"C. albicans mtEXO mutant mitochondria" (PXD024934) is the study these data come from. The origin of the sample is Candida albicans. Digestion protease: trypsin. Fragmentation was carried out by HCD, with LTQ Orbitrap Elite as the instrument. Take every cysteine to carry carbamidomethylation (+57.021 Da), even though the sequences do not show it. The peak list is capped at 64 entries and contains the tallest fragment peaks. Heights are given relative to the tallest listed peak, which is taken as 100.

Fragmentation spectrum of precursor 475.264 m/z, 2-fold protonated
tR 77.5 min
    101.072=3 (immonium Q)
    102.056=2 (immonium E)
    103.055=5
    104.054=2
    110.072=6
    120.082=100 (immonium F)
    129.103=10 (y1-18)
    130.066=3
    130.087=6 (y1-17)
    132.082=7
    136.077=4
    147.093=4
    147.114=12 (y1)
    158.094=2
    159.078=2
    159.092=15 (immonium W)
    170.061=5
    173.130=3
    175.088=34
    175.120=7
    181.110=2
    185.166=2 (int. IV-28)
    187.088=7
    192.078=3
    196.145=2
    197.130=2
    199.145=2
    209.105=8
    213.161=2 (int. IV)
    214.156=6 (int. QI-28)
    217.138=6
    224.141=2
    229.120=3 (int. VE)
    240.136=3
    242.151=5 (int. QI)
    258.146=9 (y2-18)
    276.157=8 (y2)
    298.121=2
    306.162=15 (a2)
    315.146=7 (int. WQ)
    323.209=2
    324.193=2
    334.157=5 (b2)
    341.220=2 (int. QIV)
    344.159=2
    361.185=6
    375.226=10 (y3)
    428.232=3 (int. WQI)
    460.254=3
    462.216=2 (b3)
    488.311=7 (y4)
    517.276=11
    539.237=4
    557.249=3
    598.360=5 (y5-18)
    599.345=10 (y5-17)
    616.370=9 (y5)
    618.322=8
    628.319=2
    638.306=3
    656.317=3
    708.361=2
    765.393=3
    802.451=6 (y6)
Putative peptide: FWQIVEK
How sure: high, 99%
Runners-up: -
Chemical formula: C47H68N10O11 | Calculated monoisotopic mass: 948.5069 Da | Cleavages seen: 6 of 6 | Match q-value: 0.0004 | Protein's organism: Candida albicans | Order not shown by the fragments: none